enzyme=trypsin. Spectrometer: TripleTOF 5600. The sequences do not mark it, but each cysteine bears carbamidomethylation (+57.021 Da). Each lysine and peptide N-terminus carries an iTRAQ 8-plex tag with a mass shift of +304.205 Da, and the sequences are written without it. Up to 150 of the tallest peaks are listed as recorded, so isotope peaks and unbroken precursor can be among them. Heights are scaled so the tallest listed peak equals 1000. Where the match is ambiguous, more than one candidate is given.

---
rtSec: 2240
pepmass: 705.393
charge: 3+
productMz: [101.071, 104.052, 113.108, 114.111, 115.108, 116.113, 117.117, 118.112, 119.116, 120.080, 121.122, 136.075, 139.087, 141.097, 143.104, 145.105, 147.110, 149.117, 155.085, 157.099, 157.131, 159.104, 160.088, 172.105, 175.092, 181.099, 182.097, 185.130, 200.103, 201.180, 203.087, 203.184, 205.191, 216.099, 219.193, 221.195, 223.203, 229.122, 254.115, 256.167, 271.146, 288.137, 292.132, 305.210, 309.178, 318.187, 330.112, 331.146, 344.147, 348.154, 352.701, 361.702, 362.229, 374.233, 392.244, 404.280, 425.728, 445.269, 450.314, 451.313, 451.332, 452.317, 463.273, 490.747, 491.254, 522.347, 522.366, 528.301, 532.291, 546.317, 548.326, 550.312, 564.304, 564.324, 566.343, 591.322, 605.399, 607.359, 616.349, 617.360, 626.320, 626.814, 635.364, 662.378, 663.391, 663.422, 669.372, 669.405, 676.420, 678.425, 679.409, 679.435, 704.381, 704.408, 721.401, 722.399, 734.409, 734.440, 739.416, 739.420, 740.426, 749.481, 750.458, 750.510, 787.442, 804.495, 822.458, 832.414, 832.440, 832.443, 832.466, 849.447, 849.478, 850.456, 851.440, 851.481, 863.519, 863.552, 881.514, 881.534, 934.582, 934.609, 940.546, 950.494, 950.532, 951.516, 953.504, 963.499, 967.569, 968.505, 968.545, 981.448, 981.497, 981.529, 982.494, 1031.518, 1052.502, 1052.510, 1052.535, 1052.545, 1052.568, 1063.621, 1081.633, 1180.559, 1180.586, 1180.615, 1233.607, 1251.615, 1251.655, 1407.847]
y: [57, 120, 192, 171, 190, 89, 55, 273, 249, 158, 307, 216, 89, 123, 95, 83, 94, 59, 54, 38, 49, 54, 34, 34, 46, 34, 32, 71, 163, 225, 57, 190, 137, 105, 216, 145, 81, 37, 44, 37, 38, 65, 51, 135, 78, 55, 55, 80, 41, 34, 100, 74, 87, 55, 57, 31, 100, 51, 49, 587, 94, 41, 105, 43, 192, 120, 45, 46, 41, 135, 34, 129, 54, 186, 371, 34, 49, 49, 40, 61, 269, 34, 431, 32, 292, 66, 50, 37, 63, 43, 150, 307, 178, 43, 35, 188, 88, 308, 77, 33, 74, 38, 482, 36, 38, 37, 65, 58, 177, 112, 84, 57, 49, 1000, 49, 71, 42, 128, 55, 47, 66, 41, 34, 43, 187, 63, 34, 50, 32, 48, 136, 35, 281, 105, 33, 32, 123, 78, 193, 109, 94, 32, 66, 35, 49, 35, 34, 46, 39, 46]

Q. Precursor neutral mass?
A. It comes to 2113.157 Da, via (m/z − 1.00728) × 3.

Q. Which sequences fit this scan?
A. GTTASQMAQALALDK (confident)

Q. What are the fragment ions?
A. 850.456 = b(6) | 451.313 = y(1) | 750.458 = y(4) | 635.364 = b(4) | 566.343 = y(2) | 679.435 = y(3) | 121.122 = reporter ion | 981.497 = b(7) | 118.112 = reporter ion | 119.116 = reporter ion | 1052.535 = b(8) | 113.108 = reporter ion | 115.108 = reporter ion | 722.399 = b(5) | 564.324 = b(3) | 114.111 = reporter ion | 200.103 = int(AQ) | 546.317 = b(3)-H2O | 305.210 = cleaved tag | 863.552 = y(5) | 104.052 = M immonium | 832.443 = b(6)-H2O | 463.273 = b(2) | 116.113 = reporter ion | 362.229 = b(1) | 934.582 = y(6) | 822.458 = a(6) | 617.360 = b(4)-H2O | 101.071 = Q immonium | 117.117 = reporter ion | 445.269 = b(2)-H2O | 963.499 = b(7)-H2O | 1180.586 = b(9) | 1251.615 = b(10) | 452.317 = y(1) 13C | 172.105 = int(AQ-CO) | 548.326 = y(2)-H2O | 953.504 = a(7) | 1233.607 = b(10)-H2O | 982.494 = b(7) 13C

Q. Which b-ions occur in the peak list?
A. b1, b2, b3, b4, b5, b6, b7, b8, b9 and b10.

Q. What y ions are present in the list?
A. y1, y2, y3, y4, y5 and y6.